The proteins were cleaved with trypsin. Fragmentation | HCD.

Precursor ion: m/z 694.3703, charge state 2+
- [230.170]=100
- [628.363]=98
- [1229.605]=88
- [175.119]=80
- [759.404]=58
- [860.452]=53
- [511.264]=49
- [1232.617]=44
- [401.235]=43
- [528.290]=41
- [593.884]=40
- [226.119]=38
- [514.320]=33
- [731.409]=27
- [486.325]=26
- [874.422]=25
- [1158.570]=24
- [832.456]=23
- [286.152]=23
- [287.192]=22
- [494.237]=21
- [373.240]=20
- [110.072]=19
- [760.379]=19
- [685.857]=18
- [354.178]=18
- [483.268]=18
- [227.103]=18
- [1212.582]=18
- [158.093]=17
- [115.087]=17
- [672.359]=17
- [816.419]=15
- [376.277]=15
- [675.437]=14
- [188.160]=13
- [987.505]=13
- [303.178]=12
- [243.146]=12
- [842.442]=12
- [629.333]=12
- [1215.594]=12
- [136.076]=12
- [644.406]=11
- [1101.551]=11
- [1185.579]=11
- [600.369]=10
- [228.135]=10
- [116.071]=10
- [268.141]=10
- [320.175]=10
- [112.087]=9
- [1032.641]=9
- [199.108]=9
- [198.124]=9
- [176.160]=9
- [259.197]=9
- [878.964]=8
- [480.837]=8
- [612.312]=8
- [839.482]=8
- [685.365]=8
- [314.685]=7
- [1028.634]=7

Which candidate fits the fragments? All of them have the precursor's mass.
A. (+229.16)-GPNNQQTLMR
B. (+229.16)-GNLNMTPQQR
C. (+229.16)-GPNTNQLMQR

Chosen: B ((+229.16)-GNLNMTPQQR).

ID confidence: 99%
Fragment matches:
112.087 → R-NH3 immonium
158.093 → y1-NH3+
175.119 → y1+
198.124 → int PQ-CO
199.108 → int TP
226.119 → int PQ
228.135 → int NL
230.170 → cleaved tag
259.197 → a1+
286.152 → y2-NH3+
287.192 → b1+
303.178 → y2+
354.178 → int PQQ
373.240 → a2+
401.235 → b2+
486.325 → a3+
511.264 → y4-NH3+
514.320 → b3+
528.290 → y4+
600.369 → a4+
612.312 → y5-NH3+
628.363 → b4+
629.333 → y5+
685.365 → precursor-H2O++
685.857 → precursor-NH3++
731.409 → a5+
759.404 → b5+
760.379 → y6+
832.456 → a6+
842.442 → b6-H2O+
860.452 → b6+
874.422 → y7+
987.505 → y8+
1101.551 → y9+